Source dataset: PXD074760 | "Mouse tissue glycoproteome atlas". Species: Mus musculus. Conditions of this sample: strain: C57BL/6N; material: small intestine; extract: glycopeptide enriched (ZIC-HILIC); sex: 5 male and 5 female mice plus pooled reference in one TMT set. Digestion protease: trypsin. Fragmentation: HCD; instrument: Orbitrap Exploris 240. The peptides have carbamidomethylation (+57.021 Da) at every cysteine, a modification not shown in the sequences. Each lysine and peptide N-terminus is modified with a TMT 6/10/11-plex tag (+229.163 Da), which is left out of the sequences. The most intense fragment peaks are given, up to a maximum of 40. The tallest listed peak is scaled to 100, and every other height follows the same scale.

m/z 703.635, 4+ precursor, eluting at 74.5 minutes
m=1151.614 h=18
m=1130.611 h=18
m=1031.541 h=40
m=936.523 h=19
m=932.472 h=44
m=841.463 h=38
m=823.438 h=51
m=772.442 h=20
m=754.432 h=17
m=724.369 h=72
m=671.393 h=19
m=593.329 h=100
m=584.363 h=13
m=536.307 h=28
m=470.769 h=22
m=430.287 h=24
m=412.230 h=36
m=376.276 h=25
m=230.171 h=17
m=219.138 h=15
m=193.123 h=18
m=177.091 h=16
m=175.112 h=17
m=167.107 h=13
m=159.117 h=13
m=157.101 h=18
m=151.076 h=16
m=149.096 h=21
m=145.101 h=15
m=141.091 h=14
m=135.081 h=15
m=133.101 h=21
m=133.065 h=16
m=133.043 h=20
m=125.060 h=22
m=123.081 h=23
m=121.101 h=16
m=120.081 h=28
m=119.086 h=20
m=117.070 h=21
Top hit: VTPGSTCVVFGLGGVGSAIVMGCK
Posterior probability: 0.99
Mods: only the fixed ones
Calculated monoisotopic mass: 2810.4899 Da
Cleavages seen: 14 of 23
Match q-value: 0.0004
Source protein: Alcohol dehydrogenase 6A (class V) (Adh6a, E9Q5Z6)
Position in protein: 190-213
Measured neutral mass: 2810.511 Da
Fragment matches:
593.329: y3
724.369: y4
823.438: y5
932.472: b7
1031.541: b8
120.081: imm(F)
536.307: y2
376.276: y1
430.287: b2
133.043: imm(C(cam))
772.442: b6
671.393: b5
936.523: y6
1130.611: b9
1151.614: y9
754.432: b6-H2O
230.171: whole tag
584.363: b4